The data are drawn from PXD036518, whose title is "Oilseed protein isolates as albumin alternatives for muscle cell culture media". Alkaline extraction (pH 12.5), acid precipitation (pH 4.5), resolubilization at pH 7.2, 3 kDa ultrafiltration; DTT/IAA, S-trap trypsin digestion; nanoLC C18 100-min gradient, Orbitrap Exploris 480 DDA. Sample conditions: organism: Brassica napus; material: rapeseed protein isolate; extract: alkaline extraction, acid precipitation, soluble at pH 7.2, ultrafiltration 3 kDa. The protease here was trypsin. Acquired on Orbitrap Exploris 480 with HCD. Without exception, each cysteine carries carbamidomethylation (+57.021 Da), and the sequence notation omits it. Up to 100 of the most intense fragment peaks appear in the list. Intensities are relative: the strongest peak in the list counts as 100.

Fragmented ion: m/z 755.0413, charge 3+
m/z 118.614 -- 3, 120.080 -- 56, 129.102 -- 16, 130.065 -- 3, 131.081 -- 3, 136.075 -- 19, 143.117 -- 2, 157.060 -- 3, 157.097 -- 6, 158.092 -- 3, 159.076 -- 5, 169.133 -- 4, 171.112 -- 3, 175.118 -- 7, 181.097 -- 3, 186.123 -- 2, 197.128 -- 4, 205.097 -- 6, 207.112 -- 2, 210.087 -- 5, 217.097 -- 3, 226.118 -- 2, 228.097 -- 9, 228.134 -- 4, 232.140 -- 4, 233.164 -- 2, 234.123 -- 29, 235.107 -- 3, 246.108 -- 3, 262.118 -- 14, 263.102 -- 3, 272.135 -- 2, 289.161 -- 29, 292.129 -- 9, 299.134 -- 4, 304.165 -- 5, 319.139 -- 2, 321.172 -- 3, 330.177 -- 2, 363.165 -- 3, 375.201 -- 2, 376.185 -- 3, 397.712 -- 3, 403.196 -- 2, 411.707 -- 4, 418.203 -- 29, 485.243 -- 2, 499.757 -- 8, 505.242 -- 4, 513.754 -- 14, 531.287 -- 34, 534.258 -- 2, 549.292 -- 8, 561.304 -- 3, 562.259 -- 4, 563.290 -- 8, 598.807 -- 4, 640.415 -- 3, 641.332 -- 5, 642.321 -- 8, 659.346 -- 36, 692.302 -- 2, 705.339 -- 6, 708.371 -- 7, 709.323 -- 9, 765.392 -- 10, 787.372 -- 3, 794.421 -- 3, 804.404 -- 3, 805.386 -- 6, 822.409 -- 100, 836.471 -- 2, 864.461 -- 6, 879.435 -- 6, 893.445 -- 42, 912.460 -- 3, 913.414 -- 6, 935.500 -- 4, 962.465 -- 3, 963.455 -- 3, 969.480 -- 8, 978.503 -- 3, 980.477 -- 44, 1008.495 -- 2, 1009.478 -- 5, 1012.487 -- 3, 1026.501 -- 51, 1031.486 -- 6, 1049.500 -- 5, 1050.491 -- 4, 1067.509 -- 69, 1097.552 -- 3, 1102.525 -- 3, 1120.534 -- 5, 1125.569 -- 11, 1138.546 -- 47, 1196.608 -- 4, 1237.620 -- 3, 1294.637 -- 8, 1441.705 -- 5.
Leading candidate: NFGKDFIFGVASSAYQIEGGR (tentative, 50%); else NFGKDFLFGVASSAYQIEGGR (tentative, 50%)
Peaks accounted for (top candidate): y1 = 175.118, y2 = 232.140, y3 = 289.161, y4 = 418.203, y5 = 531.287, y6 = 659.346, y6²⁺ = 330.177, y8 = 893.445, y9 = 980.477, y10 = 1067.509, y10²⁺ = 534.258, y11 = 1138.546, y12 = 1237.620, y13 = 1294.637, b2 = 262.118, b3 = 319.139, b5 = 562.259, b6 = 709.323, b7 = 822.409, b7²⁺ = 411.707, b8 = 969.480, b8²⁺ = 485.243, b9 = 1026.501, b9²⁺ = 513.754, b10 = 1125.569, b10²⁺ = 563.290, b11 = 1196.608, b11²⁺ = 598.807, b12²⁺ = 642.321, b14 = 1441.705, y1-NH3 = 158.092, y3-NH3 = 272.135, y6-H2O = 641.332, y6-H2O²⁺ = 321.172, y9-H2O = 962.465, y9-NH3 = 963.455, y10-H2O = 1049.500, y10-NH3 = 1050.491, y11-H2O = 1120.534, b6-NH3 = 692.302, b7-H2O = 804.404, b7-NH3 = 805.386, b7-NH3²⁺ = 403.196, b9-H2O = 1008.495, b9-NH3 = 1009.478, b9-NH3²⁺ = 505.242, a2 = 234.123, a7 = 794.421, GV-CO internal = 129.102, AS-CO internal = 131.081, VA-CO internal = 143.117, GV internal = 157.097, AS internal = 159.076, VA internal = 171.112, GK internal = 186.123, FG internal = 205.097, AY-CO internal = 207.112, ASS-H2O internal = 228.097, GVA internal = 228.134, AY internal = 235.107, ASS internal = 246.108, DF internal = 263.102, YQ internal = 292.129, FGV internal = 304.165, AYQ internal = 363.165, FGVA internal = 375.201, DFI internal = 376.185, F immonium = 120.080, Y immonium = 136.075